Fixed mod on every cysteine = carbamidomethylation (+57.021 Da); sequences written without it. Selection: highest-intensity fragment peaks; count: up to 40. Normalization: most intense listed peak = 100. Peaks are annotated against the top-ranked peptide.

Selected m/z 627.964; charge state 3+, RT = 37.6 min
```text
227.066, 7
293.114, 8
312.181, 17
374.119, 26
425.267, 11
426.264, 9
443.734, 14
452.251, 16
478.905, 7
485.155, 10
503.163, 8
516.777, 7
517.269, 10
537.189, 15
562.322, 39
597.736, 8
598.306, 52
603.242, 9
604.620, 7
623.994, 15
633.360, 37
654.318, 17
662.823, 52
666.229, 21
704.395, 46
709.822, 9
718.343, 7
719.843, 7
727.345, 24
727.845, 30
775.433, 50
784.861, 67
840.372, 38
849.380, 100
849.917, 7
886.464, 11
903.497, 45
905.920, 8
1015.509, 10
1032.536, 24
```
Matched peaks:
* 312.181 = y2 +HR
* 425.267 = y3 +I
* 562.322 = y4 +H
* 633.360 = y5 +A
* 704.395 = y6 +A
* 775.433 = y7 +A
* 903.497 = y8 +Q
* 452.251 = y8²⁺
* 1032.536 = y9 +E
* 516.777 = y9²⁺
* 598.306 = y10²⁺ +Y
* 662.823 = y11²⁺ +E
* 727.345 = y12²⁺ +E
* 784.861 = y13²⁺ +D
* 849.380 = y14²⁺ +E
* 905.920 = y15²⁺ +L
* 886.464 = y8-NH3
* 443.734 = y8-NH3²⁺
* 1015.509 = y9-NH3
* 654.318 = y11-NH3²⁺
* 718.343 = y12-H2O²⁺
* 840.372 = y14-H2O²⁺
* 293.114 = internal EY
* 374.119 = internal EDE
* 503.163 = internal EDEE
* 727.845 = y12²⁺ M+1
First choice: ALEDEEYEQAAAHIHR
How sure: firm
Chemical formula: C80H120N24O29 | Calculated monoisotopic mass: 1880.8653 Da | Bonds covered: 14 of 15 | Measured neutral mass: 1880.870 Da | Peptide ends: one end was not made by the enzyme | Order not shown by the fragments: H15-R16

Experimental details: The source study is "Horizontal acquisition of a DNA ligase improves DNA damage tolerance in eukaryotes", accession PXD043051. The sample analysed here came from Adineta vaga. Sample details: material: whole animal soluble protein extract. Digestion protease: trypsin. Recorded on timsTOF Pro.